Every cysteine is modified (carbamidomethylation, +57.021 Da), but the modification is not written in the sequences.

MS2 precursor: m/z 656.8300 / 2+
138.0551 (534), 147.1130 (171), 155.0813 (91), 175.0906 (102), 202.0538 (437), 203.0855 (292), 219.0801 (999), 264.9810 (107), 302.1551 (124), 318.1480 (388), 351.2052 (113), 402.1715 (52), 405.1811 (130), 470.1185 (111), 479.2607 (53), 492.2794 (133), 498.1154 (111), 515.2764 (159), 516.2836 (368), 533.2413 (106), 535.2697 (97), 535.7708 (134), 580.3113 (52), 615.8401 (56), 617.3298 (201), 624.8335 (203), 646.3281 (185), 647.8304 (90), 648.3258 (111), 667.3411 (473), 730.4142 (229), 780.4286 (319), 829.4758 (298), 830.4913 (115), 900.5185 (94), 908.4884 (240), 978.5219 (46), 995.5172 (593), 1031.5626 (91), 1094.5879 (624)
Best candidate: AM[Oxidation]VSQISTQGFK
ID confidence: secure
Elemental formula: C56H93N15O19S
Share of listed intensity explained: 56%
Source protein: Ubinuclein-2 (UBN2, Q6ZU65)
Organism: Homo sapiens
Neutral mass: 1311.645 Da
Order taken from the database: A1-M2, G10-F11
Fragment matches: 147.1130 (y1) | 351.2052 (y3) | 479.2607 (y4) | 580.3113 (y5) | 667.3411 (y6) | 780.4286 (y7) | 908.4884 (y8) | 995.5172 (y9) | 1094.5879 (y10) | 219.0801 (b2) | 318.1480 (b3) | 405.1811 (b4) | 533.2413 (b5) | 646.3281 (b6) | 155.0813 (b2-CH4SO) | 624.8335 (parent-CH4SO++) | 647.8304 (parent-H2O++) | 648.3258 (parent-NH3++)

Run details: Sample from Homo sapiens. The digest was prepared with trypsin. Peptide fragmentation: HCD.